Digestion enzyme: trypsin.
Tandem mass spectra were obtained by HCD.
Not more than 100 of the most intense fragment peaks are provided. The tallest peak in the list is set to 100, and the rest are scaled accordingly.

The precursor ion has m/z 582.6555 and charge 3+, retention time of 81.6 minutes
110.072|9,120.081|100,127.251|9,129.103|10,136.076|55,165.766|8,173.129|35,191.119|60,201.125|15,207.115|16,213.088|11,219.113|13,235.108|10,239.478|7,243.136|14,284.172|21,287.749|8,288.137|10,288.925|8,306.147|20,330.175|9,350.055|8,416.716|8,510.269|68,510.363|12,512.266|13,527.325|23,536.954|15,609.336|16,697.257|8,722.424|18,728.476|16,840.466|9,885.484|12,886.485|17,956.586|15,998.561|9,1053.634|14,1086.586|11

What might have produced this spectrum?
  AFSILESLYLVPEHK [0.99]

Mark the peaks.
F immonium at 120.08, y4 at 510.27, a2 at 191.12, Y immonium at 136.08, int SI-CO at 173.13, y2 at 284.17, b3 at 306.15, y6 at 722.42, y5 at 609.34, y3 2+ at 207.12, int SI at 201.13, int LE at 243.14, b2 at 219.11, y7 at 885.48, y1-H2O at 129.10, b3-H2O at 288.14, int FS at 235.11, y8 at 998.56, H immonium at 110.07